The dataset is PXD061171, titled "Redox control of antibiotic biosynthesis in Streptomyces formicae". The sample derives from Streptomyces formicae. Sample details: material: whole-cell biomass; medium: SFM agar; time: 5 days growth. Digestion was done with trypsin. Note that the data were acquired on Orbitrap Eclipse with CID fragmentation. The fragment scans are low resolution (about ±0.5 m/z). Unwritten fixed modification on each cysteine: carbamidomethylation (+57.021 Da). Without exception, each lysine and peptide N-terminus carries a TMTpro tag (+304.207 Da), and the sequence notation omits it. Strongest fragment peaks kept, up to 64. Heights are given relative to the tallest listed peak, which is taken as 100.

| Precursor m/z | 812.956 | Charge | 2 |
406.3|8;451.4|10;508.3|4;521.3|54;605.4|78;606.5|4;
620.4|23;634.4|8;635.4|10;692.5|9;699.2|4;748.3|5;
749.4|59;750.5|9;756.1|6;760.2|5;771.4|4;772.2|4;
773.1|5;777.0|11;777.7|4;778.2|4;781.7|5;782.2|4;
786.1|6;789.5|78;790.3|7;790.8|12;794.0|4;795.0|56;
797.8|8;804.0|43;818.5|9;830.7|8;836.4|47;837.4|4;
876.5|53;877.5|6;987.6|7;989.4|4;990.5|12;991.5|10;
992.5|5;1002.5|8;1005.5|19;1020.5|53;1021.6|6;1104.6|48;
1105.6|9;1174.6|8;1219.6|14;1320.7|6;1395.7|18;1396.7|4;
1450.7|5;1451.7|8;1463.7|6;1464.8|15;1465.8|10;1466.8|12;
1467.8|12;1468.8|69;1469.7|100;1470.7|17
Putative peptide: TDVESPSPGK [99%]
Intensity explained: 59%; Organism: Streptomyces formicae; Stretches of unproven order: none
Identified fragments: 406.3 [b1], 451.4 [y1], 508.3 [y2], 521.3 [b2], 605.4 [y3], 606.5 [y3 iso1], 620.4 [b3], 692.5 [y4], 749.4 [b4], 750.5 [b4 iso1], 771.4 [y5-H2O], 789.5 [y5], 790.3 [y5 iso1], 804.0 [precursor-H2O^2], 818.5 [b5-H2O], 836.4 [b5], 837.4 [b5 iso1], 876.5 [y6], 877.5 [y6 iso1], 987.6 [y7-H2O], 1002.5 [b7-H2O], 1005.5 [y7], 1020.5 [b7], 1021.6 [b7 iso1], 1104.6 [y8], 1105.6 [y8 iso1], 1174.6 [b9], 1219.6 [y9]